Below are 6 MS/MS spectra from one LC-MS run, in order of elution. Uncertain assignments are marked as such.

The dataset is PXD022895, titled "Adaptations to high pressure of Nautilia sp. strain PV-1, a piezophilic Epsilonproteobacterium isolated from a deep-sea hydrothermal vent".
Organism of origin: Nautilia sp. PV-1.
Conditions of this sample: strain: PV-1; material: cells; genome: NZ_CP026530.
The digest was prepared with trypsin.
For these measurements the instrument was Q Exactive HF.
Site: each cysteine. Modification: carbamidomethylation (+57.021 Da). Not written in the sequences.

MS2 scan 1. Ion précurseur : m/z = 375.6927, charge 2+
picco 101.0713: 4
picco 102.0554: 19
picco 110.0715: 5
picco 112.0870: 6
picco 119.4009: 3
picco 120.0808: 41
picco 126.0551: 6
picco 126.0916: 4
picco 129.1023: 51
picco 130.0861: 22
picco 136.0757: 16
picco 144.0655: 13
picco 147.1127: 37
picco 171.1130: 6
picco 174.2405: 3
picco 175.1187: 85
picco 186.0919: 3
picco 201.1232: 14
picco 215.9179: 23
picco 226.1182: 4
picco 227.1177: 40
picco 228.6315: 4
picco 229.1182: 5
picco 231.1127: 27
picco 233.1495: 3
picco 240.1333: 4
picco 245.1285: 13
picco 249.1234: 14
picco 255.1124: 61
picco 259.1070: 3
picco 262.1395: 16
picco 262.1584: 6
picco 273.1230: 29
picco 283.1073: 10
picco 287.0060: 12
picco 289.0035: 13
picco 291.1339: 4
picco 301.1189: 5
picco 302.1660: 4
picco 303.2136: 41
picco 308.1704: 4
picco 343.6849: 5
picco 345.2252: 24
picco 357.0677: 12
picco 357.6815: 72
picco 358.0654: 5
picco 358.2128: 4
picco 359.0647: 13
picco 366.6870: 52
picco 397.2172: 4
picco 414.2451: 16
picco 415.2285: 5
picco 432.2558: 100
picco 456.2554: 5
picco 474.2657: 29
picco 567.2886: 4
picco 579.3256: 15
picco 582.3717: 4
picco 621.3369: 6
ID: no reliable match
Precursor neutral mass: 749.371 Da

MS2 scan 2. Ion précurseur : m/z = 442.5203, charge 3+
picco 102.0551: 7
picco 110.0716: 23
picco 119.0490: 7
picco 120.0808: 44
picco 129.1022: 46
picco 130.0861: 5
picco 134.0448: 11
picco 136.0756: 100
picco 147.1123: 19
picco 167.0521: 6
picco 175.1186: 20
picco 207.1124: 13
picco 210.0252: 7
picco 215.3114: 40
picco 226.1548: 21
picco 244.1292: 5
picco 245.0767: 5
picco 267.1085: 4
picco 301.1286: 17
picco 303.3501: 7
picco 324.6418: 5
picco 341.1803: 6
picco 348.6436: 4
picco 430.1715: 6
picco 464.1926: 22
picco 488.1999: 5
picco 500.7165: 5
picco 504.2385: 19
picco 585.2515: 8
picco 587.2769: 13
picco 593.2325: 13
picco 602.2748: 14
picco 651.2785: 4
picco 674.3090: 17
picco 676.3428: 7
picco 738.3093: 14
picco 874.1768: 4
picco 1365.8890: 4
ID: no confident match
Precursor neutral mass: 1324.539 Da

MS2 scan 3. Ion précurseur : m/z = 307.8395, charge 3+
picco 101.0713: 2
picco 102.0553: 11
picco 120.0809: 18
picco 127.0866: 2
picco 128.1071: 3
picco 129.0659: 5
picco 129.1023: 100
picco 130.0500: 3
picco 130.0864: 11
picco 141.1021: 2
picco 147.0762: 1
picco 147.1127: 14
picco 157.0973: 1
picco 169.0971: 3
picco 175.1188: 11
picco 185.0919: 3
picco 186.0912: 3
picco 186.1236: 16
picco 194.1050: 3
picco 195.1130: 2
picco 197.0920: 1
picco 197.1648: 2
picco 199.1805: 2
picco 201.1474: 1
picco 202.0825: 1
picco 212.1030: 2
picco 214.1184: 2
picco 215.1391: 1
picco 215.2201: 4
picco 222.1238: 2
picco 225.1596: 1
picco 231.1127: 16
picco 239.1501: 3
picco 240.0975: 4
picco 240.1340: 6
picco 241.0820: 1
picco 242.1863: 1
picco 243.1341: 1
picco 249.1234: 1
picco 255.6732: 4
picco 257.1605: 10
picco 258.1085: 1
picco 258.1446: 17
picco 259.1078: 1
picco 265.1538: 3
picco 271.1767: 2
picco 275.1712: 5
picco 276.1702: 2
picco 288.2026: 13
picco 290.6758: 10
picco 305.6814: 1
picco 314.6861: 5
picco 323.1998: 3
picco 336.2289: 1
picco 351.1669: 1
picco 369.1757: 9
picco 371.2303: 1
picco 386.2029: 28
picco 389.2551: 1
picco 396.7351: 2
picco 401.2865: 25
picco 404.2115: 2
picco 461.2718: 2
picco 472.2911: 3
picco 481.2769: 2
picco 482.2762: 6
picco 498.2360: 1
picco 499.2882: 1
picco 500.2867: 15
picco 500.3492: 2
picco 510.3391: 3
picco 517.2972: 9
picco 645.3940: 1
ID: EFKLEQK
Confidence: near certain
Modifications: none
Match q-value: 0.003
Precursor neutral mass: 920.497 Da
Residues whose order the peaks leave open: none
Labelled peaks: 147.1127 [y1]; 275.1712 [y2]; 404.2115 [y3]; 517.2972 [y4]; 645.3940 [y5]; 323.1998 [y5 2+]; 396.7351 [y6 2+]; 129.1023 [y1-H2O]; 130.0864 [y1-NH3]; 257.1605 [y2-H2O]; 258.1446 [y2-NH3]; 386.2029 [y3-H2O]; 499.2882 [y4-H2O]; 314.6861 [y5-NH3 2+]; 259.1078 [b2-H2O]; 194.1050 [b3-H2O 2+]; 500.2867 [b4-H2O]; 102.0553 [a1]; 249.1234 [a2]; 371.2303 [internal KLE]; 389.2551 [internal FKL]; 101.0713 [imm Q]; 120.0809 [imm F]

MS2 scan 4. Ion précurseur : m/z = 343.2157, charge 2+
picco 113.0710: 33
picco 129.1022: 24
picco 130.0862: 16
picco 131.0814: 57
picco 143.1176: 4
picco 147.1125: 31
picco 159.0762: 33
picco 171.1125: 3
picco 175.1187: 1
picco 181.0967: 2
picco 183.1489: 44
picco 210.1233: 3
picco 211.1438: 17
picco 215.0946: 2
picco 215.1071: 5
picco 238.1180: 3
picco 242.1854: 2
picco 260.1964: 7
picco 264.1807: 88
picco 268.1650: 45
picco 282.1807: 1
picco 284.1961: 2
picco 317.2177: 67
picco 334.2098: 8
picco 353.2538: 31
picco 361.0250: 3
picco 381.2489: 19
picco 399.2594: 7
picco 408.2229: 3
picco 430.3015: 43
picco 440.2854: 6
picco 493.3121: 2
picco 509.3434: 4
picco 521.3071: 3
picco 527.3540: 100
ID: GTPIGLK
Confidence: very likely
Modifications: none
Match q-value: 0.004
Precursor neutral mass: 684.417 Da
Residues whose order the peaks leave open: G1-T2
Labelled peaks: 147.1125 [y1]; 260.1964 [y2]; 317.2177 [y3]; 430.3015 [y4]; 527.3540 [y5]; 264.1807 [y5 2+]; 159.0762 [b2]; 129.1022 [y1-H2O]; 130.0862 [y1-NH3]; 242.1854 [y2-H2O]; 238.1180 [b3-H2O]; 408.2229 [b5-H2O]; 521.3071 [b6-H2O]; 131.0814 [a2]; 334.2098 [precursor-H2O 2+]; 143.1176 [internal IG-CO]; 171.1125 [internal IG]; 183.1489 [internal PI-CO]; 211.1438 [internal PI]; 268.1650 [internal PIG]; 284.1961 [internal IGL]; 381.2489 [internal PIGL]

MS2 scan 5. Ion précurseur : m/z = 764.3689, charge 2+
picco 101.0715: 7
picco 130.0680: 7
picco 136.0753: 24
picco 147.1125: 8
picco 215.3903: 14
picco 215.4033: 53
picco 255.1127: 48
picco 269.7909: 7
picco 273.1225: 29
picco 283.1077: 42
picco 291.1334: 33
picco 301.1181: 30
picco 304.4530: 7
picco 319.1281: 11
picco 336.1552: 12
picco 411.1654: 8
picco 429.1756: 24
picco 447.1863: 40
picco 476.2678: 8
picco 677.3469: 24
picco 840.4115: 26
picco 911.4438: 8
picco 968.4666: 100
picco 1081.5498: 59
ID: no peptide assigned
Precursor neutral mass: 1526.723 Da

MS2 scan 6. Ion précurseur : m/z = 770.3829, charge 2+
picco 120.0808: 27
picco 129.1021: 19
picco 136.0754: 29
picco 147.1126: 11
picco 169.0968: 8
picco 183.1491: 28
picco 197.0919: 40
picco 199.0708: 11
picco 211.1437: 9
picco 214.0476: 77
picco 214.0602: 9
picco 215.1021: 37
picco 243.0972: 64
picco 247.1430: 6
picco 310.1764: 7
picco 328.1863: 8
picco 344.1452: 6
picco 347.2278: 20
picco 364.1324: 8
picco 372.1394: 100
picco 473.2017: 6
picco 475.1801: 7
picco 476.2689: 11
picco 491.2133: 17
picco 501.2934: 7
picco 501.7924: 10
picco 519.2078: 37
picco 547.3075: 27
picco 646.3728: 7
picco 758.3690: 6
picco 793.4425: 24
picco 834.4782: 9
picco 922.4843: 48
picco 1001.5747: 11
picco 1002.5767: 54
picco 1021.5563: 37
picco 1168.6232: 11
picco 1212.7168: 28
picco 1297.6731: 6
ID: none found
Precursor neutral mass: 1538.751 Da